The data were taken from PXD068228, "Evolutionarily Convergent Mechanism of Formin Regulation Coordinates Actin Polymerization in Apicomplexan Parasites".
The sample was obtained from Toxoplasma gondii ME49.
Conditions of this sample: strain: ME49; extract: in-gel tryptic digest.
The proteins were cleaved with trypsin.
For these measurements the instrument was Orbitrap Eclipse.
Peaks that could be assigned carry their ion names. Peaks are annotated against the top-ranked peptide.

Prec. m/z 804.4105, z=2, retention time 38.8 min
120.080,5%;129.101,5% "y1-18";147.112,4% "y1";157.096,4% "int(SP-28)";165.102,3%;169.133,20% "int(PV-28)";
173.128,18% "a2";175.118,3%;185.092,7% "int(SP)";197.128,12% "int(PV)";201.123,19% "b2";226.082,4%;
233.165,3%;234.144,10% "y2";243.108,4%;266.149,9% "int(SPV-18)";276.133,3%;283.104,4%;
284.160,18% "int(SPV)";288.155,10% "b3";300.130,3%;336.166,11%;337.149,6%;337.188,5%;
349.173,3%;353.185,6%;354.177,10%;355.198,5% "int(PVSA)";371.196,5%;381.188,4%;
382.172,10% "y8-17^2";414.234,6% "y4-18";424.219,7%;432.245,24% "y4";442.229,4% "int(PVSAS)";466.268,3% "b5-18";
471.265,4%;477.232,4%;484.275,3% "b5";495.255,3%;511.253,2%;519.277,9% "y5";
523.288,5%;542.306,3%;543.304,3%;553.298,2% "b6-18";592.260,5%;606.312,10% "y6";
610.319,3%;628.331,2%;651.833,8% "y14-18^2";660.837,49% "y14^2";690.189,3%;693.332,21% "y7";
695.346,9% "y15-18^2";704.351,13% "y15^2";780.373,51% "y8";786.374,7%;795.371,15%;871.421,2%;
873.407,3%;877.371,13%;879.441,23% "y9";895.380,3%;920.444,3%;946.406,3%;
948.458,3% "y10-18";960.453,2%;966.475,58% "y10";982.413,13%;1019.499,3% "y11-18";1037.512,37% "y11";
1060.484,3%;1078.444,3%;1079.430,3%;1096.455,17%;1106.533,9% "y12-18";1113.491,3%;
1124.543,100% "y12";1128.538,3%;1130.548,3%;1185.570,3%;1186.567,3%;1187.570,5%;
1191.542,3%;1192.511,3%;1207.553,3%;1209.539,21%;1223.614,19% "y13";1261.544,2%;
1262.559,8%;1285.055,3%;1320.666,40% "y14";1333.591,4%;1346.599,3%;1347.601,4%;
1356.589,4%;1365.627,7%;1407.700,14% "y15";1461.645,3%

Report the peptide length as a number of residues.
Residues: 17.

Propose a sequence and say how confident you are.
1. SLSPVSASVSSSSPTSK - almost certain, 99%

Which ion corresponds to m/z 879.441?
You are looking at y9 at m/z 879.441, which corresponds to the last 9 residues (VSSSSPTSK), charge 1+.

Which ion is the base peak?
The ion observed at m/z 1124.543 is y12. It represents the last 12 residues (SASVSSSSPTSK), charge 1+.

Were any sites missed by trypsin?
No missed sites.

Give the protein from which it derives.
Transmembrane protein (TGME49_223600, S8EU05), residues 590 to 606.